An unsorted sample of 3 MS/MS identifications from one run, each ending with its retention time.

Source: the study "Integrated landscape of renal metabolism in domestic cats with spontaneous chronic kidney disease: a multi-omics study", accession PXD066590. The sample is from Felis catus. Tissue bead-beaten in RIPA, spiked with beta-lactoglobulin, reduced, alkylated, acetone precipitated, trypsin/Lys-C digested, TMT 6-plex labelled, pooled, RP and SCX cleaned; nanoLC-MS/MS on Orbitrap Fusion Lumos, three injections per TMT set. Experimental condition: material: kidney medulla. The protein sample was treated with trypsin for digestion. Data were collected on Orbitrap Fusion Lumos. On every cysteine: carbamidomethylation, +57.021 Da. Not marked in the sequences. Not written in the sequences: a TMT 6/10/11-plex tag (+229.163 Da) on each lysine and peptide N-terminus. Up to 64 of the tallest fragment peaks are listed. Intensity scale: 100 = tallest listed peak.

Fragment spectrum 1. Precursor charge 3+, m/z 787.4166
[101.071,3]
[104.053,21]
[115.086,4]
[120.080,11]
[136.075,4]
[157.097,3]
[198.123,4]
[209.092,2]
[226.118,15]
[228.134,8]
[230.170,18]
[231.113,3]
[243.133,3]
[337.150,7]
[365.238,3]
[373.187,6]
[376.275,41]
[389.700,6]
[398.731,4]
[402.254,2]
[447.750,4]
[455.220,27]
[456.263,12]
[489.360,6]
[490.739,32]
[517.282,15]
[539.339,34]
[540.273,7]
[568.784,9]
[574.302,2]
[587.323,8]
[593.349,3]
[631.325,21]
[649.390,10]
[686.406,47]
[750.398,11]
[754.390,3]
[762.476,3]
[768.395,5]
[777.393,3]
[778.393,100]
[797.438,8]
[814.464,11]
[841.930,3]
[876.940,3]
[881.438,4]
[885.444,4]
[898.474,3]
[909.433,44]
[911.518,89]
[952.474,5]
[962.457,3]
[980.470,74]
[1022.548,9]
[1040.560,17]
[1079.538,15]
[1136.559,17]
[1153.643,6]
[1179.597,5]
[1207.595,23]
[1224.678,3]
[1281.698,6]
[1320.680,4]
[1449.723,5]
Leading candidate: TADGGFMAVGAIEPQFYK
Confidence: near certain, 99%
Peak annotations: 101.07 Q immonium, 104.05 M immonium, 120.08 F immonium, 136.08 Y immonium, 157.10 internal-VG, 198.12 internal-PQ-CO, 226.12 internal-PQ, 228.13 internal-AVG, 230.17 cleaved tag, 243.13 internal-IE, 373.19 internal-PQF, 376.28 y1, 402.25 b2, 447.75 y5-NH3 2+, 456.26 y5 2+, 517.28 b3, 539.34 y2, 574.30 b4, 631.33 b5, 686.41 y3, 750.40 a6, 778.39 b6, 797.44 y4-NH3, 814.46 y4, 881.44 a7, 909.43 b7, 911.52 y5, 952.47 a8, 962.46 b8-H2O, 980.47 b8, 1022.55 y6-H2O, 1040.56 y6, 1079.54 b9, 1136.56 b10, 1153.64 y7, 1179.60 a11, 1207.60 b11, 1224.68 y8, 1281.70 y9, 1320.68 b12, 1449.72 b13
RT: 144.2 min

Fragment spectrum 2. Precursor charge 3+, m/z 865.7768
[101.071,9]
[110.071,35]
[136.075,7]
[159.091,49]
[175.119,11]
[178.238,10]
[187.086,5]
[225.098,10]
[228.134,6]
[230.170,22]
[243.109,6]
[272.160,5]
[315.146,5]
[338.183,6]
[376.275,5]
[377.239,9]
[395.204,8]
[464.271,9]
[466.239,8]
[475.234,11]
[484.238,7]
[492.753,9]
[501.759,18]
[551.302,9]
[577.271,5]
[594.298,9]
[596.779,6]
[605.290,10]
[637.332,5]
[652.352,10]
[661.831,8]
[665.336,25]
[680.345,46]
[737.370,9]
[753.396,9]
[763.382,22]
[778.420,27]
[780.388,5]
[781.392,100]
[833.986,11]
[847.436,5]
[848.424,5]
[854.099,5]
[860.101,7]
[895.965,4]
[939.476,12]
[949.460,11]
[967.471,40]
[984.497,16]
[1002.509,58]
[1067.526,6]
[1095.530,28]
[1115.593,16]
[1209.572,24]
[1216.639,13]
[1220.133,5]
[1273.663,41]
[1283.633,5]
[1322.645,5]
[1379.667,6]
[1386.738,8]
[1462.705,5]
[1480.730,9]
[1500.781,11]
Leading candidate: FSSETWQNLGTLHSLAQAGYR
Confidence: near certain, 99%
Peak annotations: 101.07 Q immonium, 110.07 H immonium, 136.08 Y immonium, 159.09 W immonium, 175.12 y1, 225.10 internal-HS, 228.13 internal-NL, 230.17 cleaved tag, 243.11 internal-QN, 272.16 internal-LGT, 315.15 internal-WQ, 338.18 y2, 377.24 b1, 395.20 y3, 464.27 b2, 466.24 y4, 492.75 y9-H2O 2+, 501.76 y9 2+, 551.30 b3, 577.27 y5-NH3, 594.30 y5, 637.33 y12 2+, 652.35 a4, 665.34 y6, 680.35 b4, 753.40 a5, 763.38 b5-H2O, 778.42 y7, 781.39 b5, 847.44 y8-H2O, 848.42 y8-NH3, 860.10 precursor-NH3 3+, 939.48 a6, 949.46 b6-H2O, 967.47 b6, 984.50 y9-H2O, 1002.51 y9, 1095.53 b7, 1115.59 y10, 1209.57 b8, 1216.64 y11, 1273.66 y12, 1322.65 b9, 1379.67 b10, 1386.74 y13, 1462.71 b11-H2O, 1480.73 b11, 1500.78 y14
RT: 129.4 min

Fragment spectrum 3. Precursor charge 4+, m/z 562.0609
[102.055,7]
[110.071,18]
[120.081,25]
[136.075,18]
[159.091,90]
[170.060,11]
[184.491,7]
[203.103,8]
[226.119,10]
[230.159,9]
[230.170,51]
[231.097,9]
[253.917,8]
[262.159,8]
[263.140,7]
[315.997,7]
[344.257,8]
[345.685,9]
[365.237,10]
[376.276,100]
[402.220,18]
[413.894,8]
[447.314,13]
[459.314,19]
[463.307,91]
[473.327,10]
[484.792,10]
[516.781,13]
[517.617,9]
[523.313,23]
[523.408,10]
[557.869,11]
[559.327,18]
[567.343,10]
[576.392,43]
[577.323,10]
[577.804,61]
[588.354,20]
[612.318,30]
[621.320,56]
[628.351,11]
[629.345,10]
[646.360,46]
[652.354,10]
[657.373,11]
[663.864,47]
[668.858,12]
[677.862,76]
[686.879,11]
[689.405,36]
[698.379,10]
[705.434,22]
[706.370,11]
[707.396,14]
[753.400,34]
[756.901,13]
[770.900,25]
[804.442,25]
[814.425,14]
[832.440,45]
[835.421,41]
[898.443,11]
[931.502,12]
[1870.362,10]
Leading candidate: GDARPAEIDSLWEISK
Confidence: near certain, 99%
Peak annotations: 102.06 E immonium, 159.09 W immonium, 230.17 cleaved tag, 376.28 y1, 402.22 b2, 463.31 y2, 576.39 y3, 577.80 b9 2+, 612.32 b10-H2O 2+, 621.32 b10 2+, 668.86 b11-H2O 2+, 677.86 b11 2+, 705.43 y4, 770.90 b12 2+, 835.42 b13 2+
RT: 121.6 min